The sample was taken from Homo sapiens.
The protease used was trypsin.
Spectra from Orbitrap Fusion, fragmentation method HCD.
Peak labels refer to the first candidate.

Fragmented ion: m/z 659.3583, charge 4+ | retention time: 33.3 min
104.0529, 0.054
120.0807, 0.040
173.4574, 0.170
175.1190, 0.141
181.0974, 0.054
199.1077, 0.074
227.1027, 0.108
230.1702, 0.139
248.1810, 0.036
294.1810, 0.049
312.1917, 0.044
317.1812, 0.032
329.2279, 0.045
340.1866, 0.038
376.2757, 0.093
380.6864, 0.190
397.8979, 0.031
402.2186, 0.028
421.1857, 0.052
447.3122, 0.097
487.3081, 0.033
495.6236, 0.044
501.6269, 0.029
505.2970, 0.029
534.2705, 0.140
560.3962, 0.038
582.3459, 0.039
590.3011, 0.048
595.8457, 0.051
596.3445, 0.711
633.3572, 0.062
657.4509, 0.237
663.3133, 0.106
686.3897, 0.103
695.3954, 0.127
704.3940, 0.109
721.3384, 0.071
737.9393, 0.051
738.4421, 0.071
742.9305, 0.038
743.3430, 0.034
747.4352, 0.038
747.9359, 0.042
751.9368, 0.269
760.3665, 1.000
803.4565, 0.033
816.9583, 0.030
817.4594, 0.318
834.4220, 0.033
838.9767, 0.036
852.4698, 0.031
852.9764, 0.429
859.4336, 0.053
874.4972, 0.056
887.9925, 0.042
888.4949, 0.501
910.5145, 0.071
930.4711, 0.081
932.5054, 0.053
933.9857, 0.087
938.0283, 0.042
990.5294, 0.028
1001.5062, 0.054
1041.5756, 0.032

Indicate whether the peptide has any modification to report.
Yes, list a TMT 6/10/11-plex tag on the N-terminus and a TMT 6/10/11-plex tag on K7.

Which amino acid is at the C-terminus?
Arginine (R)

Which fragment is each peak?
104.0529 [immonium M] | 175.1190 [y1+] | 181.0974 [int PT-H2O] | 199.1077 [int PT] | 227.1027 [int PE] | 230.1702 [whole tag] | 294.1810 [int PTL-H2O] | 312.1917 [int PTL] | 340.1866 [int PEI] | 380.6864 [y6++] | 402.2186 [b2+] | 421.1857 [y3+] | 534.2705 [y4+] | 590.3011 [b4+] | 596.3445 [b7++] | 663.3133 [y5+] | 686.3897 [b9-H2O++] | 695.3954 [b9++] | 721.3384 [b5+] | 742.9305 [b10-H2O++] | 743.3430 [y6-NH3+] | 751.9368 [b10++] | 760.3665 [y6+] | 817.4594 [b11++] | 834.4220 [b6+] | 852.9764 [b12++] | 859.4336 [y7+] | 888.4949 [b13++] | 930.4711 [y8+] | 938.0283 [b14++] | 1001.5062 [y9+]

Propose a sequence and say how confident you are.
(tmt)-GDTSMLK(tmt)PTLMAAVPEIMDR (high, 99%)

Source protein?
Fatty acid CoA ligase Acsl3 (ACSL3, O95573), residues 370 to 389.

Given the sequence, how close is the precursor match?
Calc. m/z 659.3572, error +1.7 ppm.

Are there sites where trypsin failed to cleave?
None were missed.